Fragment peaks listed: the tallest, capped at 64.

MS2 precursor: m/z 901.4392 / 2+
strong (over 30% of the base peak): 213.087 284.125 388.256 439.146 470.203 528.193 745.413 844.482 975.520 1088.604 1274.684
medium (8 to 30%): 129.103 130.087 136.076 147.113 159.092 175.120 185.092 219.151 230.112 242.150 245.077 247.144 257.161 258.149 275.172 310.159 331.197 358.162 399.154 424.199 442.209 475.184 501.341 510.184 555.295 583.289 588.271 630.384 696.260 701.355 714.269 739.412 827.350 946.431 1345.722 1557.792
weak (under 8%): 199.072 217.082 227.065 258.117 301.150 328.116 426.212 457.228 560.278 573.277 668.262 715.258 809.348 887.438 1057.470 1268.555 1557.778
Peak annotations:
y1-H2O+	129.10
y1-NH3+	130.09
y1+	147.11
imm W	159.09
internal-DP-CO	185.09
internal-DP	213.09
a2+	217.08
b2-H2O+	227.07
internal-LQ	242.15
b2+	245.08
y2-H2O+	257.16
y2-NH3+	258.15
y2+	275.17
internal-PDA	284.13
internal-DPD	328.12
internal-DEI	358.16
y3+	388.26
internal-DPDA	399.15
b4-H2O+	439.15
internal-VDEI	457.23
internal-PDAW	470.20
internal-MVDE	475.18
y4+	501.34
b5-H2O+	510.18
b5+	528.19
internal-PDAWL	583.29
y5+	630.38
b6-H2O+	696.26
b6+	714.27
y6+	745.41
b7-H2O+	809.35
y7+	844.48
y8+	975.52
b9+	1057.47
y9+	1088.60
y10+	1274.68
y11+	1345.72
y13+	1557.79
First choice: EDPDAWLMVDEILQK
Chance of being right: 99%
Calculated mass: 1800.8604 Da | Mass error: +1.9 ppm | Matched intensity: 78% | Cleavages seen: 12 of 14 | Taxon: Sordaria macrospora | Neutral mass: 1800.864 Da | Order taken from the database: E1-D2, P3-D4

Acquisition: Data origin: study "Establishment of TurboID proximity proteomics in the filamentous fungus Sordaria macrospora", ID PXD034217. Origin (species): Sordaria macrospora. The sample: material: mycelium; medium: Sordaria Westergaard's medium with 50 nM biotin and 40 mg/L arginine; time: 4 days growth; treatment: biotin boost 10 µM, 30 min; extract: biotin affinity purification (Strep-Tactin). enzyme=trypsin. Spectrometer: Q Exactive HF. Where isotope peaks gave a fragment's charge, it was converted to its singly charged m/z.